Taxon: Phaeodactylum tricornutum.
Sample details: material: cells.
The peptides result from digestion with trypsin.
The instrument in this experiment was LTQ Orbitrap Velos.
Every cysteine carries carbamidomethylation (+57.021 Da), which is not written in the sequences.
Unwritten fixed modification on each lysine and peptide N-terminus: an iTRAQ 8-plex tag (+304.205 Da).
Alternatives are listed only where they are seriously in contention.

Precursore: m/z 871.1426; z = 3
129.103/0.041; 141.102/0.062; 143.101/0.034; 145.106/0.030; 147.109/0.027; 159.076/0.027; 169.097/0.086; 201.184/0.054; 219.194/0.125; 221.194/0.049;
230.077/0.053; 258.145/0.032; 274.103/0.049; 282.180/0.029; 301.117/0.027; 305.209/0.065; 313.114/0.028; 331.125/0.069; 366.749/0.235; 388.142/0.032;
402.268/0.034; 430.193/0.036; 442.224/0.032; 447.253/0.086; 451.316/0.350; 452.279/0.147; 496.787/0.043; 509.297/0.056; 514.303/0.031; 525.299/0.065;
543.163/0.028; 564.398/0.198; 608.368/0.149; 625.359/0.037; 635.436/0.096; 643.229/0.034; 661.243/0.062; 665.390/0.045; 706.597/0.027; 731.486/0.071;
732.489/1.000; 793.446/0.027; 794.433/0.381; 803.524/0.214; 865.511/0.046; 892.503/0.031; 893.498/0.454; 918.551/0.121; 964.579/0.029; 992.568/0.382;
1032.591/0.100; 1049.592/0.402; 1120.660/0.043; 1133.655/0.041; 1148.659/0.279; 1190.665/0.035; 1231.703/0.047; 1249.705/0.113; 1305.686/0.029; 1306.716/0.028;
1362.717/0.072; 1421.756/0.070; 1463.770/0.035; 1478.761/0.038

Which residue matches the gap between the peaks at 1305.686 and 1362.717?
Measured gap 57.031 versus residue mass 57.021: a match to glycine (G).

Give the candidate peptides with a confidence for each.
FGVGEVVGVTGDGTNDAPALK, very high

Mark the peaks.
141.102: internal-AP-CO, 159.076: internal-TG, 169.097: internal-AP, 230.077: internal-ND, 258.145: internal-GVT, 274.103: internal-TGD, 282.180: internal-PAL, 305.209: tag ion, 313.114: internal-TND-H2O, 331.125: internal-TND, 366.749: y4++, 388.142: internal-DGTN, 402.268: y5++, 451.316: y1+, 452.279: b1+, 509.297: b2+, 564.398: y2+, 608.368: b3+, 635.436: y3+, 665.390: b4+, 732.489: y4+, 794.433: b5+, 803.524: y5+, 865.511: a6+, 893.498: b6+, 918.551: y6+, 964.579: a7+, 992.568: b7+, 1032.591: y7+, 1049.592: b8+, 1120.660: a9+, 1133.655: y8+, 1148.659: b9+, 1190.665: y9+, 1231.703: b10-H2O+, 1249.705: b10+, 1305.686: y10+, 1306.716: b11+, 1362.717: y11+, 1421.756: b12+, 1463.770: y12+, 1478.761: b13+

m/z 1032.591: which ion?
You are looking at y7+ at m/z 1032.591, which corresponds to the last 7 residues (NDAPALK), charge 1+.